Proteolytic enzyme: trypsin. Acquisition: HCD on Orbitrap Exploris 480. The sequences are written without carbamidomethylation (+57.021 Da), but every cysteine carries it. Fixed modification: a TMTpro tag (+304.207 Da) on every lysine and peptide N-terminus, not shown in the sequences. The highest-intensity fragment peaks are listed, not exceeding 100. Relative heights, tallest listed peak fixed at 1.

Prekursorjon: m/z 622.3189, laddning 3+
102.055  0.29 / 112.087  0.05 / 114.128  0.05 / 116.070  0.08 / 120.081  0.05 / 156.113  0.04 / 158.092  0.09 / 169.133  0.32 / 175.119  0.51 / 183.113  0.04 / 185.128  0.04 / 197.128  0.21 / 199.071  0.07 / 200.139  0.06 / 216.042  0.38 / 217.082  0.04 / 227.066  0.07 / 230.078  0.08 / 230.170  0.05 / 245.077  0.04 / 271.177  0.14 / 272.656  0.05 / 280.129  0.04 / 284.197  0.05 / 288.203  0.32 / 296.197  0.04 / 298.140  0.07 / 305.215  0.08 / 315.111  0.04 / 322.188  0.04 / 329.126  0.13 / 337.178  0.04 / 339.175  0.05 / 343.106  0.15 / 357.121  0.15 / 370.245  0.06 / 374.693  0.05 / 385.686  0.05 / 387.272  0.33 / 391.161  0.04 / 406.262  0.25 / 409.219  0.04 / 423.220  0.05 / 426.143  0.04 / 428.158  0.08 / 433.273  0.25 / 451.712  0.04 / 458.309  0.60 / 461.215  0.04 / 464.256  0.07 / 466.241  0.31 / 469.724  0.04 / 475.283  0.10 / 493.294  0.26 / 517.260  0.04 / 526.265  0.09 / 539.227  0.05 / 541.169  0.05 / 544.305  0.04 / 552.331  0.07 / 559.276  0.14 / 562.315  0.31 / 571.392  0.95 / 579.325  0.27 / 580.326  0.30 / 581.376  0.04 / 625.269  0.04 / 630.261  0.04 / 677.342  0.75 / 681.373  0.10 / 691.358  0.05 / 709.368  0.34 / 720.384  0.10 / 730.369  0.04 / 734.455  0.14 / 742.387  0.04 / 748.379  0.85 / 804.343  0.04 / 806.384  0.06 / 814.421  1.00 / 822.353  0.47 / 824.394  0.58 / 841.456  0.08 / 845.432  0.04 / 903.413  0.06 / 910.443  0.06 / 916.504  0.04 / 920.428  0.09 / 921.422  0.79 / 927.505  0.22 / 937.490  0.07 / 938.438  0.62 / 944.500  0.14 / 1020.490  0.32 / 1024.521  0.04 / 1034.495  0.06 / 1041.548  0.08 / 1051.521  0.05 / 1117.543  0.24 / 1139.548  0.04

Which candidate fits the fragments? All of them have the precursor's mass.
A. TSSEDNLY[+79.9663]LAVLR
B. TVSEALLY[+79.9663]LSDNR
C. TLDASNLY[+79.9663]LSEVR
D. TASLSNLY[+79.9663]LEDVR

TSSEDNLY[+79.9663]LAVLR, listed as A. Matching the b and y ions to the spectrum gives 16 for A, 2 for B, 2 for C and 2 for D.

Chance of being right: 0.99
Peaks accounted for: 102.055 [imm(E)], 112.087 [imm(R-NH3)], 158.092 [y1-NH3+], 175.119 [y1+], 185.128 [int. LA], 199.071 [int. SE-H2O], 216.042 [imm(Y(ph))], 217.082 [int. SE], 227.066 [int. ED-H2O], 230.078 [int. DN], 245.077 [int. ED], 271.177 [y2-NH3+], 284.197 [int. LAV], 288.203 [y2+], 305.215 [cleaved tag], 329.126 [int. LY[+79.9663]-CO], 357.121 [int. LY[+79.9663]], 370.245 [y3-NH3+], 387.272 [y3+], 406.262 [b1+], 428.158 [int. Y[+79.9663]LA], 458.309 [y4+], 464.256 [y7++], 475.283 [b2-H2O+], 493.294 [b2+], 552.331 [a3+], 562.315 [b3-H2O+], 571.392 [y5+], 580.326 [b3+], 681.373 [a4+], 691.358 [b4-H2O+], 709.368 [b4+], 806.384 [b5-H2O+], 814.421 [y6+], 824.394 [b5+], 910.443 [a6+], 920.428 [b6-H2O+], 927.505 [y7+], 938.438 [b6+], 1024.521 [y8-NH3+], 1034.495 [b7-NH3+], 1041.548 [y8+], 1051.521 [b7+], 1139.548 [y9-NH3+]